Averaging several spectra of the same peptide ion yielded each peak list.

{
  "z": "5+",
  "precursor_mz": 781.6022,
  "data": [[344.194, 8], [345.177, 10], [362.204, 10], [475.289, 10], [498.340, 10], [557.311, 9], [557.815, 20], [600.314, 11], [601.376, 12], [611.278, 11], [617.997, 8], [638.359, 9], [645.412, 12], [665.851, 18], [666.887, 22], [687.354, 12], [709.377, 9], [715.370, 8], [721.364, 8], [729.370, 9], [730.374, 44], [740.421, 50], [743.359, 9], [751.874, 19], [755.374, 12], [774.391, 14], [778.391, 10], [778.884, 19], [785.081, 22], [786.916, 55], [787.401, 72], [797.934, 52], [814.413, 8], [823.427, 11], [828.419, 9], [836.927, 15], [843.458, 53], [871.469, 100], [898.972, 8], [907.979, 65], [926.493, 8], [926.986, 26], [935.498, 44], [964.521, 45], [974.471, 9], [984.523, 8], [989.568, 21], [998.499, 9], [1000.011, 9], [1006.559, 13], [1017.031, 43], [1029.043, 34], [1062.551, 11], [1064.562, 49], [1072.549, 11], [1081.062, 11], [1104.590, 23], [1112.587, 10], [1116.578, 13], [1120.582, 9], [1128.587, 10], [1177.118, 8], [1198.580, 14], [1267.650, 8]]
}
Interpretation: VGSLGWANKAQNFEAVAQYQFDFGLRPSLAYLQSK (0.99)
Elemental formula: C180H267N47O51 | Theoretical neutral mass: 3902.9744 Da | Explained intensity: 42% | Bonds covered: 16 of 34 | Taxon: Escherichia coli | Order not fixed by the main ion series: V1-W6, A7-A10, N12-F13, A15-V16, G24-R26, P27-Y31, Q33-K35
Identified fragments:
871.469  y15²⁺
797.934  y14²⁺
740.421  y13²⁺
935.498  y16²⁺
1017.031  y17²⁺
926.986  y16-NH3²⁺
666.887  y12²⁺
778.884  b15-NH3²⁺
751.874  b14²⁺
836.927  b16²⁺
1116.578  y19²⁺
1006.559  y9
687.354  b13²⁺
1072.549  y18-NH3²⁺
1081.062  y18²⁺
600.314  b6
345.177  y3-NH3
475.289  y4
362.204  y3
1112.587  b11
778.391  b15-H2O²⁺
743.359  b14-NH3²⁺
828.419  b16-NH3²⁺
926.493  y16-H2O²⁺
344.194  y3-H2O
984.523  b10

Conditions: Derived from Escherichia coli. Fragment ions were generated by HCD.